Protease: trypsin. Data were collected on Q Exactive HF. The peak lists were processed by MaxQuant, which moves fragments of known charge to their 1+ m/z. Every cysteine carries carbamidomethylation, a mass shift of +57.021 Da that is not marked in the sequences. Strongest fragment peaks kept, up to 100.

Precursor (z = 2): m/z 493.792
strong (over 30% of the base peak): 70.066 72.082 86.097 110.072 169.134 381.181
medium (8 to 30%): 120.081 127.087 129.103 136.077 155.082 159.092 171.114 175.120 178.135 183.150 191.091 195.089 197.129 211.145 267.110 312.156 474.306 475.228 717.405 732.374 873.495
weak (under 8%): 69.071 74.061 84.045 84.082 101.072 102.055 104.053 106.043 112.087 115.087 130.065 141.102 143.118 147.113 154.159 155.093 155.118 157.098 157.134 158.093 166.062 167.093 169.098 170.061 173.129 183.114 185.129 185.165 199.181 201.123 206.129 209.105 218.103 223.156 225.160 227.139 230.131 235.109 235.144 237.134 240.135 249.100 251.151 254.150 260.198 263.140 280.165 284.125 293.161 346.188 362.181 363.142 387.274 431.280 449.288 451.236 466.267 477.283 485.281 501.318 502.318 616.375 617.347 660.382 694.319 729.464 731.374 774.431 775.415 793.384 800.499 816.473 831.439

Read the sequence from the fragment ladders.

The uncharged mass of the precursor at m/z 493.792 (2+) is 985.569 Da.

The y series goes from the C-terminus, and its starting value is water plus a proton (19.018):
y1 175.120: +156.102 = R
y3 387.274: +212.154 = a gap, perhaps L/I + V
y4 474.306: +87.032 = S
y5 660.382: +186.076 = W
y6 717.405: +57.023 = G
y7 816.473: +99.068 = V
y8 873.495: +57.022 = G
MH+ minus the last y ion: 113.08 = L/I

The steps fix LGVGWS<212.154>R, where a mass stands for residues that they leave open. Leu and Ile weigh the same, so both are written L.

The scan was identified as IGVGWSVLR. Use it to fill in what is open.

Gap 212.154 -> VL (212.152)
The whole peptide comes to 985.571 Da, against 985.569 measured.

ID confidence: 0.99
Fragment assignments:
m/z 175.120: y1
m/z 387.274: y3
m/z 474.306: y4
m/z 660.382: y5
m/z 717.405: y6
m/z 816.473: y7
m/z 873.495: y8
m/z 171.114: b2
m/z 158.093: y1-NH3
m/z 143.118: a2
m/z 485.281: parent-NH3 2+
m/z 72.082: imm. V
m/z 86.097: imm. L/I
m/z 112.087: imm. R-NH3
m/z 159.092: imm. W